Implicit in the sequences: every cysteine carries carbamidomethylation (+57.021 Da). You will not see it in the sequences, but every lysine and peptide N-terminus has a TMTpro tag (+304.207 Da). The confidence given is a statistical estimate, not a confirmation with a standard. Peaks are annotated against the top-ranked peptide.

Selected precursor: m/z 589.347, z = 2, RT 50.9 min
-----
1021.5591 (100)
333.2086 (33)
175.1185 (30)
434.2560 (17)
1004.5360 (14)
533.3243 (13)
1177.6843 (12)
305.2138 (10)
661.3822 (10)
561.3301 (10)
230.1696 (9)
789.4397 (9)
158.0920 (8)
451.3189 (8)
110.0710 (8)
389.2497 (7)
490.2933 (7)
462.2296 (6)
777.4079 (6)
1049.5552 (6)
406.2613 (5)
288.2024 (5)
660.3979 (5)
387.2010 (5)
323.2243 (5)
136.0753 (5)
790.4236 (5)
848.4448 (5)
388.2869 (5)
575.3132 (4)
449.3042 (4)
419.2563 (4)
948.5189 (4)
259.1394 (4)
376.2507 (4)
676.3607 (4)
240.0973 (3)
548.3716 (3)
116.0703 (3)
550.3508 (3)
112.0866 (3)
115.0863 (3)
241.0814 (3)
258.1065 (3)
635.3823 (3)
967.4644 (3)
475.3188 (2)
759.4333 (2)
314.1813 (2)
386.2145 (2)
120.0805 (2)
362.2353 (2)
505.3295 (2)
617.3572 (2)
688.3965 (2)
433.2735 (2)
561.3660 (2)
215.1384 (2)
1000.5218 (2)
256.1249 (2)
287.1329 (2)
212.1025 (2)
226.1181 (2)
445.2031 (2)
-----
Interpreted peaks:
* 175.1185 = y1 +R
* 389.2497 = y3 +LT
* 617.3572 = y5 +VE
* 688.3965 = y6 +A
* 759.4333 = y7 +A
* 419.2563 = b1 +N
* 490.2933 = b2 +A
* 561.3301 = b3 +A
* 660.3979 = b4 +V
* 789.4397 = b5 +E
* 158.0920 = y1-NH3
* 259.1394 = y2-NH3
* 1177.6843 = prec
* 112.0866 = imm. R-NH3
* 305.2138 = tag ion
Candidates:
  NAAVELTR [secure]
Modifications: only the fixed ones
Calculated monoisotopic mass: 1176.6787 Da
Intensity explained: 25%
Protein match: Mothers against decapentaplegic homolog 3 (Smad3, Q8BUN5)
Taxon: Mus musculus

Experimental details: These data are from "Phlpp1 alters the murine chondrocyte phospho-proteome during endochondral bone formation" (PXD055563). The origin of the sample is Mus musculus. The proteins underwent trypsin digestion. Spectrometer: Orbitrap Fusion Lumos.